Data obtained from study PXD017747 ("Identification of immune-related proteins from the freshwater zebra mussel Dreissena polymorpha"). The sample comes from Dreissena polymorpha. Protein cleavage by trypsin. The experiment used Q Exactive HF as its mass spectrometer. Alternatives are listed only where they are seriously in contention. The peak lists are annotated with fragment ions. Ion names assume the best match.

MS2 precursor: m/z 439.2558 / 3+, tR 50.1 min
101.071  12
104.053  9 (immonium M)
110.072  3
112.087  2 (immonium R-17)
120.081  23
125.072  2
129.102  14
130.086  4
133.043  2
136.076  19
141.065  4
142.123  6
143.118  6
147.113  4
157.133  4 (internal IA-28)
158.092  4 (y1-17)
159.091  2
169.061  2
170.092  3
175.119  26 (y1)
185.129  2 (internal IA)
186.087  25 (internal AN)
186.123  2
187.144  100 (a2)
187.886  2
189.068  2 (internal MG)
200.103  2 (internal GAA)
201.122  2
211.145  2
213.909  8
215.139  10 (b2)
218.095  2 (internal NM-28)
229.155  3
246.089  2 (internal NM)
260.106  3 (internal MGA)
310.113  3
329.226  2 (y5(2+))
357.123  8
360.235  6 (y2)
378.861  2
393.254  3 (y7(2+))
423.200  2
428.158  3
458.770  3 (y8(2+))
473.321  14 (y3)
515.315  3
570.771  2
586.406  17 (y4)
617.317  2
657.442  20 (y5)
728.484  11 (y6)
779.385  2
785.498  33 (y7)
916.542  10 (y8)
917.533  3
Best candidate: TIANMGAALIK(+57.02)R, probability 90%
Chemical formula: C56H102N18O16S; Precursor mass error: +1.0 ppm; Backbone bonds with an ion: 9 of 11; Protein match: Vitellogenin domain-containing protein (DPMN_192633, A0A9D4BFA6); Residues: 517-528; Order not shown by the fragments: T1-I2, A3-N4